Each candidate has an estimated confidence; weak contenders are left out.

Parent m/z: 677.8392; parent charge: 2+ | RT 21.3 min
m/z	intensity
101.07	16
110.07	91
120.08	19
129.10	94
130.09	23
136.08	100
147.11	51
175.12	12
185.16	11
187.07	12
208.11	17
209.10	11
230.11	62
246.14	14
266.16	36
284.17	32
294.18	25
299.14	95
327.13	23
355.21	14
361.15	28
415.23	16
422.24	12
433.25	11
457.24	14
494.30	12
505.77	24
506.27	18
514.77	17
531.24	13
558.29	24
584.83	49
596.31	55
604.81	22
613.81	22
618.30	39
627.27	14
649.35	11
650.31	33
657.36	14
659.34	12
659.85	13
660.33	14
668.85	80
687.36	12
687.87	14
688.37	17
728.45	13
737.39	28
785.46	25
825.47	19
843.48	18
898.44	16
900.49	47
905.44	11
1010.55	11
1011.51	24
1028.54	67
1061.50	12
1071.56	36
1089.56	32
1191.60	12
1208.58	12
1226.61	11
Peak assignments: y1 (147.11) | y2 (294.18) | y3 (457.24) | y4 (558.29) | y5 (657.36) | y6 (785.46) | y7 (900.49) | y8 (1028.54) | y8++ (514.77) | y9 (1191.60) | y9++ (596.31) | b2 (327.13) | b7 (898.44) | b8 (1061.50) | b9 (1208.58) | y1-H2O (129.10) | y1-NH3 (130.09) | y8-H2O (1010.55) | y8-NH3 (1011.51) | y8-H2O++ (505.77) | y8-NH3++ (506.27) | a2 (299.14) | Q immonium (101.07) | F immonium (120.08) | Y immonium (136.08)
Match: YYQDKVTYFK
Confidence: very high
Elemental formula: C66H91N13O18
Monoisotopic mass: 1353.6605 Da
Error: +2.5 ppm
Matched intensity: 48%
Protein: VWFA domain-containing protein (Celly_1140, F0RFM0)
Protein positions: 248-257
Precursor neutral mass: 1353.664 Da
Order not shown by the fragments: none

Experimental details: Species listed for the study: Cellulophaga lytica and Pseudosulfitobacter pseudonitzschiae. The study examines how coculture on agar affects the proteomes of the marine bacteria Pseudosulfitobacter pseudonitzschiae SW and Cellulophaga lytica PlyA2, which interact through microbial hitchhiking. Monocultures of each strain and cocultures were grown on rich marine agar, with four biological replicate plates per condition, and analysed by label-free shotgun proteomics. Recorded for this sample: material: cells from agar colonies; medium: RMAR agar (1.2% agar). Protease: trypsin. Mass spectrometer: Orbitrap Exploris 480. Fragmentation method: HCD.